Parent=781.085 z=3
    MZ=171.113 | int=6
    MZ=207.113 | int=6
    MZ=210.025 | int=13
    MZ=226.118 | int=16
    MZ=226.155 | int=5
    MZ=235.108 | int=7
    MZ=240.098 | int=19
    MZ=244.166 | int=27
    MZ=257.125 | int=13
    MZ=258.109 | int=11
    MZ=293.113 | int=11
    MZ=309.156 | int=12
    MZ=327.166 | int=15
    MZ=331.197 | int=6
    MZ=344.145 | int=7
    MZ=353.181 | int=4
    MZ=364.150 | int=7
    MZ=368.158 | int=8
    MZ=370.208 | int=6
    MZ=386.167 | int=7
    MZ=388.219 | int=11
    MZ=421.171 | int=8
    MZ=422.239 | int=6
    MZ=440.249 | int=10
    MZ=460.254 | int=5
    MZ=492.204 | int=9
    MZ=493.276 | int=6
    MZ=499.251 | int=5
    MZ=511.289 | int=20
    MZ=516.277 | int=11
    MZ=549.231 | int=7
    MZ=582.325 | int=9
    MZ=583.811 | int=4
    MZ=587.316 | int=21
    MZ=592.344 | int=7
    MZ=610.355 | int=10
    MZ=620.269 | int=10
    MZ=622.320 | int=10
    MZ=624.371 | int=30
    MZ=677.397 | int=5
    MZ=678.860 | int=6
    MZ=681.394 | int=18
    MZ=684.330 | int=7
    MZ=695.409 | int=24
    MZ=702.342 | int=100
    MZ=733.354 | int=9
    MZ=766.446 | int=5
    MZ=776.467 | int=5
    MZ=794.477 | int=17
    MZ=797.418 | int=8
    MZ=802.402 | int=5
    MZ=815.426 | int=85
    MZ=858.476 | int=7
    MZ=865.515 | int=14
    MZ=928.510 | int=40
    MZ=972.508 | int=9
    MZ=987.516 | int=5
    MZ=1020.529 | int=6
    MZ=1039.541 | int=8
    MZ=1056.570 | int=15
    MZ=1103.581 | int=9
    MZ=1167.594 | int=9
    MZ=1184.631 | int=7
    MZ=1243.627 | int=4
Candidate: VAPQTLAIAYEQQLIN[Deamidated]AQGSPK [almost certain]
PTMs: deamidation on N16; Molecular formula: C104H169N27O34; Calculated mass: 2340.2325 Da; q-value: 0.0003; Precursor neutral mass: 2340.233 Da
Matched peaks:
    MZ=171.113 | int=6 | annotation=b2+
    MZ=207.113 | int=6 | annotation=internal AY-CO
    MZ=210.025 | int=13 | annotation=?
    MZ=226.118 | int=16 | annotation=internal PQ
    MZ=226.155 | int=5 | annotation=y2-H2O+
    MZ=235.108 | int=7 | annotation=internal AY
    MZ=240.098 | int=19 | annotation=internal EQ-H2O
    MZ=244.166 | int=27 | annotation=y2+
    MZ=257.125 | int=13 | annotation=internal QQ
    MZ=258.109 | int=11 | annotation=internal EQ
    MZ=293.113 | int=11 | annotation=internal YE
    MZ=309.156 | int=12 | annotation=internal PQT-H2O
    MZ=327.166 | int=15 | annotation=internal PQT
    MZ=331.197 | int=6 | annotation=y3+
    MZ=344.145 | int=7 | annotation=?
    MZ=353.181 | int=4 | annotation=?
    MZ=364.150 | int=7 | annotation=internal AYE
    MZ=368.158 | int=8 | annotation=internal EQQ-H2O
    MZ=370.208 | int=6 | annotation=y4-H2O+
    MZ=386.167 | int=7 | annotation=internal EQQ
    MZ=388.219 | int=11 | annotation=y4+
    MZ=421.171 | int=8 | annotation=internal YEQ
    MZ=422.239 | int=6 | annotation=?
    MZ=440.249 | int=10 | annotation=internal PQTL
    MZ=460.254 | int=5 | annotation=?
    MZ=492.204 | int=9 | annotation=?
    MZ=493.276 | int=6 | annotation=?
    MZ=499.251 | int=5 | annotation=y5-NH3+
    MZ=511.289 | int=20 | annotation=internal PQTLA
    MZ=516.277 | int=11 | annotation=y5+
    MZ=549.231 | int=7 | annotation=internal YEQQ
    MZ=582.325 | int=9 | annotation=?
    MZ=583.811 | int=4 | annotation=y11-H2O++
    MZ=587.316 | int=21 | annotation=y6+
    MZ=592.344 | int=7 | annotation=b6-H2O+
    MZ=610.355 | int=10 | annotation=b6+
    MZ=620.269 | int=10 | annotation=?
    MZ=622.320 | int=10 | annotation=?
    MZ=624.371 | int=30 | annotation=internal PQTLAI
    MZ=677.397 | int=5 | annotation=?
    MZ=678.860 | int=6 | annotation=?
    MZ=681.394 | int=18 | annotation=b7+
    MZ=684.330 | int=7 | annotation=y7-H2O+
    MZ=695.409 | int=24 | annotation=?
    MZ=702.342 | int=100 | annotation=y7+
    MZ=733.354 | int=9 | annotation=?
    MZ=766.446 | int=5 | annotation=?
    MZ=776.467 | int=5 | annotation=b8-H2O+
    MZ=794.477 | int=17 | annotation=b8+
    MZ=797.418 | int=8 | annotation=y8-H2O+
    MZ=802.402 | int=5 | annotation=?
    MZ=815.426 | int=85 | annotation=y8+
    MZ=858.476 | int=7 | annotation=?
    MZ=865.515 | int=14 | annotation=b9+
    MZ=928.510 | int=40 | annotation=y9+
    MZ=972.508 | int=9 | annotation=?
    MZ=987.516 | int=5 | annotation=?
    MZ=1020.529 | int=6 | annotation=?
    MZ=1039.541 | int=8 | annotation=y10-NH3+
    MZ=1056.570 | int=15 | annotation=y10+
    MZ=1103.581 | int=9 | annotation=?
    MZ=1167.594 | int=9 | annotation=y11-NH3+
    MZ=1184.631 | int=7 | annotation=y11+
    MZ=1243.627 | int=4 | annotation=?

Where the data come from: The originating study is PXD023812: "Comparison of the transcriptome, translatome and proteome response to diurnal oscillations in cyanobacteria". Organism: Synechocystis sp. PCC 6803 substr. GT-I. Conditions of this sample: strain: PCC 6803 substrain GT-I; material: cells; medium: BG-11; setting: turbidostat photobioreactor, artificial day-night light regime, 7% CO2. Digestion: trypsin. Mass spectrometer: Q Exactive HF. Fragmentation method: HCD.